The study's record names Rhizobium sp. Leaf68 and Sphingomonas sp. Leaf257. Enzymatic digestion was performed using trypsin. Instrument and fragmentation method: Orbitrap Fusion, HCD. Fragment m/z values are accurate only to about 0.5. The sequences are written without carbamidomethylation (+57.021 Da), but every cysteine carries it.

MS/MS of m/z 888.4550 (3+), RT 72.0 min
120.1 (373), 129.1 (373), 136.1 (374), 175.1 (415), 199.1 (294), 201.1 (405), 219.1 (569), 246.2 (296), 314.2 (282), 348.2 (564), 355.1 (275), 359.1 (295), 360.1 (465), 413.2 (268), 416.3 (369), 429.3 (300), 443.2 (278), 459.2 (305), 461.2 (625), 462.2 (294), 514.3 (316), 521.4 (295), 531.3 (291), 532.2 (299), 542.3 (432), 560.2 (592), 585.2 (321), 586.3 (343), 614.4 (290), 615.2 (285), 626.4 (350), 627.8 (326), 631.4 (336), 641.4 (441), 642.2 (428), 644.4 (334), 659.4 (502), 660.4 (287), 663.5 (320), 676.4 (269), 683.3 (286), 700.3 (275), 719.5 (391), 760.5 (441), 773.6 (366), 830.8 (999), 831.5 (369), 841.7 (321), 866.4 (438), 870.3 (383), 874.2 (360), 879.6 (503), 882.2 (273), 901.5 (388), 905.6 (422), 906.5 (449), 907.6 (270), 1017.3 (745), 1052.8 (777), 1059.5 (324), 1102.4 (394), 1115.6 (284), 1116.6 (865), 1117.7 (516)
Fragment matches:
m/z 830.8: b23^3
m/z 1052.8: y19^2
m/z 1017.3: y18^2
m/z 461.2: b4
m/z 219.1: b2
m/z 348.2: b3
m/z 659.4: y17^3
m/z 760.5: y13^2
m/z 542.3: b5-18
m/z 175.1: y1
m/z 201.1: b2-18
m/z 1102.4: y20^2
m/z 901.5: y7
m/z 136.1: imm Y
m/z 120.1: imm F
m/z 416.3: y3
m/z 773.6: y6
m/z 631.4: b6
m/z 644.4: y5
m/z 1059.5: y9
m/z 532.2: a5
m/z 531.3: y4
m/z 1115.6: b21-18^2
m/z 443.2: b4-18
m/z 882.2: b17^2
m/z 676.4: y11^2
Best match: FAELVAGGHVYPAYESAQELDLKR (99%)
Chemical formula: C121H183N31O37 | Monoisotopic mass: 2662.3391 Da | Precursor error: +1.5 ppm | Backbone bonds with an ion: 15 of 23 | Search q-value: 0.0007 | Protein match: Glutamate--tRNA ligase (gltX, A0A7Y7QUN8) | Neutral mass: 2662.343 Da | Order not fixed by the main ion series: F1-A2, G8-Y11, P12-A13, Y14-E15, S16-A17, L22-K23